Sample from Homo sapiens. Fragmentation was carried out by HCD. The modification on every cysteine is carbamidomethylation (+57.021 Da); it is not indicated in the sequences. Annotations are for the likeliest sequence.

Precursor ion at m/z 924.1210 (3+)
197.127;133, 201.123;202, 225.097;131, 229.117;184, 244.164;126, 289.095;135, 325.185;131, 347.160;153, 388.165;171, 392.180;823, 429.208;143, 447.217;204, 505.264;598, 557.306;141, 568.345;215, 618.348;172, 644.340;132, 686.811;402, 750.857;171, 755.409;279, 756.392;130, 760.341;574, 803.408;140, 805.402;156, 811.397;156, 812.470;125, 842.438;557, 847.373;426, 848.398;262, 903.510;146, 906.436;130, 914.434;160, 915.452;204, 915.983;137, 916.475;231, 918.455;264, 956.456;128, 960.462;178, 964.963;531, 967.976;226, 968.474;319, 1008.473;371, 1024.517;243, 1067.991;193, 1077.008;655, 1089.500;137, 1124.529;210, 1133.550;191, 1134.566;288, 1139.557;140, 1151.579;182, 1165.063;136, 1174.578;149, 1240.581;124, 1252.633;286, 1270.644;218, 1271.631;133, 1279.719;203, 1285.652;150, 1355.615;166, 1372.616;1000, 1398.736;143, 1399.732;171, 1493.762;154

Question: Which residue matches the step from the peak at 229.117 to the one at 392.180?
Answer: Peak-to-peak difference 163.063; matches tyrosine (Y), residue mass 163.063.

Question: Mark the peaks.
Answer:
447.217: y4
760.341: y7
847.373: y8
960.462: y9
1089.500: y10
1372.616: y13
686.811: y13^2
750.857: y14^2
964.963: y18^2
1008.473: y19^2
1077.008: y20^2
1133.550: y21^2
1271.631: y23^2
229.117: b2
392.180: b3
505.264: b4
618.348: b5
755.409: b6
842.438: b7
1270.644: b11
1398.736: b12
429.208: y4-H2O
956.456: y18-NH3^2
1067.991: y20-H2O^2
1139.557: b10-H2O
1252.633: b11-H2O
201.123: a2
918.455: p-NH3^3
225.097: internal HS
557.306: internal PMSLK
1399.732: b12+i

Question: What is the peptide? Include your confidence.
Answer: DLYLIHSPMSLKPGEELSPTDENGK (confidence 99%)

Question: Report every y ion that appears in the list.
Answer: y4, y7, y8, y9, y10, y13, y14, y18, y19, y20, y21 and y23.